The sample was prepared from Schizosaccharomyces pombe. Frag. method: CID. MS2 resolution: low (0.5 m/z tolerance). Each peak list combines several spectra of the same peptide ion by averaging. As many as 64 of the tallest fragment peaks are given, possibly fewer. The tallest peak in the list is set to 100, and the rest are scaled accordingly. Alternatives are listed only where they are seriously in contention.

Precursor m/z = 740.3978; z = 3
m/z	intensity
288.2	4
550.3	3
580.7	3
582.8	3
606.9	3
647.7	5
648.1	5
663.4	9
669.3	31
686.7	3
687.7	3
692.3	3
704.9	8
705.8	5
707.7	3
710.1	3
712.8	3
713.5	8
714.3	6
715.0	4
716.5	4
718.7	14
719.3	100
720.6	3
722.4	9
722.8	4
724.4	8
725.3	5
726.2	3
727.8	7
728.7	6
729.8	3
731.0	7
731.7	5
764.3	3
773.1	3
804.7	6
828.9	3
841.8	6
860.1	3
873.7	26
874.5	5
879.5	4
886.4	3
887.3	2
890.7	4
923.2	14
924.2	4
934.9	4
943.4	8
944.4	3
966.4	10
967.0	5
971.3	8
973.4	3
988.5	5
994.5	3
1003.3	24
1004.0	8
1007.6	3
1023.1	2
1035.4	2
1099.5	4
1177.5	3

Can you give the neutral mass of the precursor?
Evaluating 3 × (m/z − 1.00728) gives 2218.172 Da.

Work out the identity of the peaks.
288.2 y2, 550.3 y10 2+, 606.9 y11 2+, 663.4 y12 2+, 669.3 y18 3+, 692.3 y5, 724.4 b6, 725.3 b6 13C, 873.7 y16 2+, 886.4 y7, 923.2 y17 2+, 943.4 y8, 944.4 y8 13C, 966.4 b18 2+, 1003.3 y18 2+, 1007.6 b9, 1023.1 b19 2+, 1099.5 y10

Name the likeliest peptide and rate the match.
TLC[+57.0215]VHLGLLLGVGGHM[+15.9949]QELR (confident)

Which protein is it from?
H/ACA ribonucleoprotein complex subunit cbf5 (cbf5, O14007), residues 203 to 222.

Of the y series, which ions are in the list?
y2, y5, y7, y8, y10, y11, y12, y16, y17 and y18.